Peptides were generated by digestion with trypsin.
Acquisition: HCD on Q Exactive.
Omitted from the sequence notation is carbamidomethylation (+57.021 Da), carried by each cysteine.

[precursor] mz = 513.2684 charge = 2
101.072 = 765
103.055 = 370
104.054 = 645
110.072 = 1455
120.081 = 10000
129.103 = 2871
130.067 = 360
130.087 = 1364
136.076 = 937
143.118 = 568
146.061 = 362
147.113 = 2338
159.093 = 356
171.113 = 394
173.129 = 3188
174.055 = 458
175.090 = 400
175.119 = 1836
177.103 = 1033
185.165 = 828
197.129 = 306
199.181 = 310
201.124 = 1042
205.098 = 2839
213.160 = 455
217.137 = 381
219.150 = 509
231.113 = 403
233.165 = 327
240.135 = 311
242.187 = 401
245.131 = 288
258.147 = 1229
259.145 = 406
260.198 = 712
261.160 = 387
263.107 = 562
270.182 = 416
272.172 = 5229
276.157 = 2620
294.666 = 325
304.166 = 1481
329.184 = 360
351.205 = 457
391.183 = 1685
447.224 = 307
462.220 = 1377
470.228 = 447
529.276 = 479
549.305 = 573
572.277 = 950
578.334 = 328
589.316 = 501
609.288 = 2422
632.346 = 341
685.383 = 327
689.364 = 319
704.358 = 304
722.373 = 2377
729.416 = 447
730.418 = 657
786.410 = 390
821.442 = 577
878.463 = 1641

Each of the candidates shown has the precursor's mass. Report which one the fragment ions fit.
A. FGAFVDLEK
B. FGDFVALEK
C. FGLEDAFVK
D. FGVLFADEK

The answer is D, FGVLFADEK. Series b and y, matched ions: 5 for A, 5 for B, 5 for C and 10 for D.

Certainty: near certain, 99%
Peak labels:
m/z 120.081: immonium F
m/z 129.103: y(1)-H2O
m/z 130.087: y(1)-NH3
m/z 147.113: y(1)
m/z 177.103: a(2)
m/z 185.165: internal VL-CO
m/z 205.098: b(2)
m/z 213.160: internal VL
m/z 233.165: internal LF-CO
m/z 258.147: y(2)-H2O
m/z 261.160: internal LF
m/z 270.182: internal GVL
m/z 276.157: y(2)
m/z 304.166: b(3)
m/z 391.183: y(3)
m/z 447.224: internal LFAD
m/z 462.220: y(4)
m/z 609.288: y(5)
m/z 704.358: y(6)-H2O
m/z 722.373: y(6)
m/z 821.442: y(7)
m/z 878.463: y(8)